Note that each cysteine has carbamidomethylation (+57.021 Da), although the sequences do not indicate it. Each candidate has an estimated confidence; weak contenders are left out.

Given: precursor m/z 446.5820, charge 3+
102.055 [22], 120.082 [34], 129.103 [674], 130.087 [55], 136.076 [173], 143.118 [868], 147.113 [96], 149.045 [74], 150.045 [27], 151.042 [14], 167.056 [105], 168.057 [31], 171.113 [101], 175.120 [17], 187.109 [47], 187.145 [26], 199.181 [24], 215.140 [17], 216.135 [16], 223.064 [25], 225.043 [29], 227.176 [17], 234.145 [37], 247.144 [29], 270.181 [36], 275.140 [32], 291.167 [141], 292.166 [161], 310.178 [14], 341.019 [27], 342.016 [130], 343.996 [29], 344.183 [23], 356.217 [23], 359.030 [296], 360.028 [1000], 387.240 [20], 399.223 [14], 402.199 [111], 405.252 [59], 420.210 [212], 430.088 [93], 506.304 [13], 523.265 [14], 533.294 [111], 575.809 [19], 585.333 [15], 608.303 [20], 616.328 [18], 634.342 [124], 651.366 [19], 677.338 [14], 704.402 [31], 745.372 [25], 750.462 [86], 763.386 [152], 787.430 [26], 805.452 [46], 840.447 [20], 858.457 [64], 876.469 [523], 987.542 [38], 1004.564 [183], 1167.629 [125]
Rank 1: GIYKLETLEGSK, weak, 50%; or GIYKLETIEGSK, weak, 50%
Fragment ions under the best match: [(102.055, "imm. E"), (129.103, "y1-H2O"), (130.087, "y1-NH3"), (136.076, "imm. Y"), (143.118, "a2"), (147.113, "y1"), (171.113, "b2"), (187.145, "int TL-CO"), (215.140, "int TL"), (216.135, "y2-H2O"), (234.145, "y2"), (291.167, "y3"), (292.166, "int YK"), (344.183, "int LET"), (402.199, "y4-H2O"), (405.252, "int IYK"), (420.210, "y4"), (533.294, "y5"), (575.809, "y10-NH3^2"), (616.328, "y6-H2O"), (634.342, "y6"), (704.402, "b6"), (745.372, "y7-H2O"), (763.386, "y7"), (787.430, "b7-H2O"), (805.452, "b7"), (858.457, "y8-H2O"), (876.469, "y8"), (987.542, "y9-NH3"), (1004.564, "y9"), (1167.629, "y10")]

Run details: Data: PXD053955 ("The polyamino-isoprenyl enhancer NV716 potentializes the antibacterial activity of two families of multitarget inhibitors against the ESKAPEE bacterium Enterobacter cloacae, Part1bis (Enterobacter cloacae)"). The sample was sourced from Enterobacter cloacae. Experimental condition: strain: ATCC 23355; material: cell lysate; extract: streptavidin enrichment of click-labelled proteins. Cleaved with trypsin. Recorded on Q Exactive Plus. Where isotope peaks gave a fragment's charge, it was converted to its singly charged m/z.